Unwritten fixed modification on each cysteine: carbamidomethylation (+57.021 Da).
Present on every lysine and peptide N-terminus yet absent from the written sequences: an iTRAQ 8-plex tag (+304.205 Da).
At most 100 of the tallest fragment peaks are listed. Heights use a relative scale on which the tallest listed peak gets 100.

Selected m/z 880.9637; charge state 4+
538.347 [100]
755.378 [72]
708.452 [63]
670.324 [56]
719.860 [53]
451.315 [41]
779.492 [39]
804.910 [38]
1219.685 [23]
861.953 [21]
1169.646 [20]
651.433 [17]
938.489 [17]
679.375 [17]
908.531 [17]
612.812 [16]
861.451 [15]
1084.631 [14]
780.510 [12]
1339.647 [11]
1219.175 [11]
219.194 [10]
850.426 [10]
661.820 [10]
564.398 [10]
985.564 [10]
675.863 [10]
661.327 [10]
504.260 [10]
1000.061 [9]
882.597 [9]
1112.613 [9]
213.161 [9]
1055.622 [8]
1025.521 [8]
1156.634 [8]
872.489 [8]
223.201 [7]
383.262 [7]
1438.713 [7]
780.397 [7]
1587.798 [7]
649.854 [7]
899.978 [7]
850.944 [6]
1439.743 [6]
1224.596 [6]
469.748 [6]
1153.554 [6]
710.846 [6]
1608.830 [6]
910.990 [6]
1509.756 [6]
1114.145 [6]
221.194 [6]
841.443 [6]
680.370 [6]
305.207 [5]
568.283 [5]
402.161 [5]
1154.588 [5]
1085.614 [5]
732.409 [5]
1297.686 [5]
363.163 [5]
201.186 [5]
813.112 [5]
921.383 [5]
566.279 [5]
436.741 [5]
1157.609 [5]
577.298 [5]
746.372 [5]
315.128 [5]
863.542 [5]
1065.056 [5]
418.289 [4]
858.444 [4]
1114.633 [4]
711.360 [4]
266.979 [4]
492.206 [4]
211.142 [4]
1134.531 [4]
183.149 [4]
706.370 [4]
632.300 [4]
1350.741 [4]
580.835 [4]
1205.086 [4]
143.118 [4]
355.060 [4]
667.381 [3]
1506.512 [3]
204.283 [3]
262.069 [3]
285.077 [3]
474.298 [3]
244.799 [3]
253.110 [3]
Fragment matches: y1 +K at 451.315; y2 +S at 538.347; y3 +I at 651.433; y4 +G at 708.452; y5 +A at 779.492; y6 +E at 908.531; y8 +GF at 1112.613; y9 +G at 1169.646; y10 +Q at 1297.686; y15(2+) at 899.978; b3 +NM[+15.9949]I at 679.375; b6 +TGT at 938.489; b7 +S at 1025.521; b9 +QA at 1224.596; b10 +D at 1339.647; b11 +V at 1438.713; b12 +A at 1509.756; b13 +V at 1608.830; y14-H2O(2+) at 841.443; internal QAD at 315.128; internal VAVL at 383.262; internal SQAD at 402.161
Top hit: NM[+15.9949]ITGTSQADVAVLVIDSSQGGFEAGISK picked at isotope +1
Posterior probability: 80%
Alternative assignments: NM[+15.9949]ITGTSQADVAVLVIDSSQ[+0.9840]GGFEAGISK [10%]
Either deamidation, or the instrument picked a heavier isotope.
Source protein: Elongation factor 1 alpha (Q5EUA2)
Position in protein: 83-111
Taxon: Phaeodactylum tricornutum
Precursor neutral mass: 3519.826 Da (M+1 peak)

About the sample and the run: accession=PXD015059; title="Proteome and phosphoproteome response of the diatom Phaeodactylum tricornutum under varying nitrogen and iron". Taxon: Phaeodactylum tricornutum. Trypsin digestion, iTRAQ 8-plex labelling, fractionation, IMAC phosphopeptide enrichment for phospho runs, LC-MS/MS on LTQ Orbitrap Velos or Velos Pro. Conditions of this sample: material: cells. The proteins had been digested by trypsin. Note that the instrument was LTQ Orbitrap Velos.